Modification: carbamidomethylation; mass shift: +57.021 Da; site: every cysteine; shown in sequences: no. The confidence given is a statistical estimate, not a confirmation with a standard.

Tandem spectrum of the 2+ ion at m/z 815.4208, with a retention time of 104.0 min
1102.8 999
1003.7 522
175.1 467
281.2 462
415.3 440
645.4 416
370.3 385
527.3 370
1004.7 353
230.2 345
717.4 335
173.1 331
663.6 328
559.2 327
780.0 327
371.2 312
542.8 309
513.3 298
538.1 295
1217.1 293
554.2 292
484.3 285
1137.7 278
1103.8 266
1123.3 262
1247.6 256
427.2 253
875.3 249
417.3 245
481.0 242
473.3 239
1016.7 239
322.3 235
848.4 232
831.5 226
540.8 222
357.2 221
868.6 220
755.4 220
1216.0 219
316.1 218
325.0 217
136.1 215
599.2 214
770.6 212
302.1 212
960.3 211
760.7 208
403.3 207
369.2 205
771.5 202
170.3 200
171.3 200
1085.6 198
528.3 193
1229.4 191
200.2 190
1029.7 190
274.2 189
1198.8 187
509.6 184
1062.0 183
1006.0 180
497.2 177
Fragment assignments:
- 175.1: y1 +R
- 417.3: y3 +EI
- 760.7: y6 +TLE
- 875.3: y7 +D
- 1003.7: y8 +Q
- 1102.8: y9 +V
- 1216.0: y10 +L
- 173.1: b2 +DG
- 302.1: b3 +E
- 415.3: b4 +L
- 755.4: b7 +LVQ
- 1085.6: y9-17
- 274.2: a3
- 1004.7: y8 13C
- 1103.8: y9 13C
Call: DGELLVQDTLEEIR
Probability correct: 99%
Error: +0.8 ppm
Intensity explained: 29%
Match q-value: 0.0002
Taxon: Deinococcus radiodurans

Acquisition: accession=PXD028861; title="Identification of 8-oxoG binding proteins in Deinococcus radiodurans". This one is from Deinococcus radiodurans R1 = ATCC 13939 = DSM 20539. Digest: trypsin. Note that fragmentation was by HCD. Fragments were measured at unit resolution, so match them within 0.5 m/z.